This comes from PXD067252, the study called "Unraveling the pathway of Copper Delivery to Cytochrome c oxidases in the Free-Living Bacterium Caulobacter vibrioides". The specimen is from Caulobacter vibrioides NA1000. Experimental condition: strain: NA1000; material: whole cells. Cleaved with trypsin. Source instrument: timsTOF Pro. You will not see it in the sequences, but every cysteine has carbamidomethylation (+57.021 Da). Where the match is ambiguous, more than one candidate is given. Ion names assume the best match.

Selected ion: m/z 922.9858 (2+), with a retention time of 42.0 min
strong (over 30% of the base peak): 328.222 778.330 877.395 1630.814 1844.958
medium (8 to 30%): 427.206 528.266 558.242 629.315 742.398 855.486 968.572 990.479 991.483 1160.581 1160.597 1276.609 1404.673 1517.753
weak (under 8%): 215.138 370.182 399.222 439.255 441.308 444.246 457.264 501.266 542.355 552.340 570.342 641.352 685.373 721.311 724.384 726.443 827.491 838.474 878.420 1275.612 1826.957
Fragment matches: 427.206 y(3) +HDR; 558.242 y(4) +M; 721.311 y(5) +Y; 778.330 y(6) +G; 877.395 y(7) +V; 990.479 y(8) +L; 1160.581 y(10) +GI; 1275.612 y(11) +D; 1404.673 y(12) +E; 1517.753 y(13) +I; 1630.814 y(14) +L; 215.138 b(2) +TI; 328.222 b(3) +L; 441.308 b(4) +I; 570.342 b(5) +E; 685.373 b(6) +D; 742.398 b(7) +G; 855.486 b(8) +I; 968.572 b(9) +L; 629.315 y(11)-H2O²⁺; 552.340 b(5)-H2O; 724.384 b(7)-H2O; 542.355 a(5); 827.491 a(8); 1844.958 parent; 399.222 DGIL internal
Match: TILIEDGILVGYMHDR (99%)
PTMs: none
Elemental formula: C82H133N21O25S
Calculated monoisotopic mass: 1843.9502 Da
Explained intensity: 82%
Bonds covered: 12 of 15
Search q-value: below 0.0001
Organism: Caulobacter vibrioides
Residues whose order the peaks leave open: T1-I2, H14-R16